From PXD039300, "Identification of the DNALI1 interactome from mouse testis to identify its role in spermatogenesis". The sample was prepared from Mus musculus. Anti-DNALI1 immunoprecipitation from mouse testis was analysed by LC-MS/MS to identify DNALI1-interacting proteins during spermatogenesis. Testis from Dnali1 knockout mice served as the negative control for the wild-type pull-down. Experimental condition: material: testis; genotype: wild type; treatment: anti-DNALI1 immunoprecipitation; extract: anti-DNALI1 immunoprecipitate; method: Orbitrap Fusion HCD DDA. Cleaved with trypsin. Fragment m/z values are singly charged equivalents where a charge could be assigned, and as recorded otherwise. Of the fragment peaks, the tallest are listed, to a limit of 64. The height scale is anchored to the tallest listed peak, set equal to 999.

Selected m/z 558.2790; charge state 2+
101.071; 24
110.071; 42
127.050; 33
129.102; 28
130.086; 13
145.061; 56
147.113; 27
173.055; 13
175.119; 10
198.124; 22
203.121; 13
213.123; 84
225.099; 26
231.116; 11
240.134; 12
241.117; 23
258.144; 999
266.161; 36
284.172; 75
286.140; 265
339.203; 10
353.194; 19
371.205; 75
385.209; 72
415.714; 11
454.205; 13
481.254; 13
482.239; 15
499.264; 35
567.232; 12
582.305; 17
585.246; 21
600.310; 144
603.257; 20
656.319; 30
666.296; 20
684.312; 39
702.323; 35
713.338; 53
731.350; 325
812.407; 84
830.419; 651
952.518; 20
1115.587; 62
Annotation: {"101.07": "imm. Q", "110.07": "imm. H", "129.10": "y1-H2O", "130.09": "y1-NH3", "145.06": "a2", "147.11": "y1", "173.06": "b2", "203.12": "VM-CO internal", "225.10": "SH internal", "231.12": "VM internal", "258.14": "a3", "266.16": "y2-H2O", "284.17": "y2", "286.14": "b3", "353.19": "y3-H2O", "371.21": "y3", "385.21": "b4", "415.71": "y7²⁺", "454.21": "TQSH internal", "481.25": "y4-H2O", "482.24": "y4-NH3", "499.26": "y4", "582.31": "y5-H2O", "600.31": "y5", "713.34": "y6-H2O", "731.35": "y6", "812.41": "y7-H2O", "830.42": "y7"}
Peptide call: GDIVMTQSHK (confident, 99%)
Modifications: none | Theoretical neutral mass: 1114.5441 Da | Share of listed intensity explained: 87% | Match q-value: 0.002 | Observed mass: 1114.543 Da | Residues the ladder does not order: G1-D2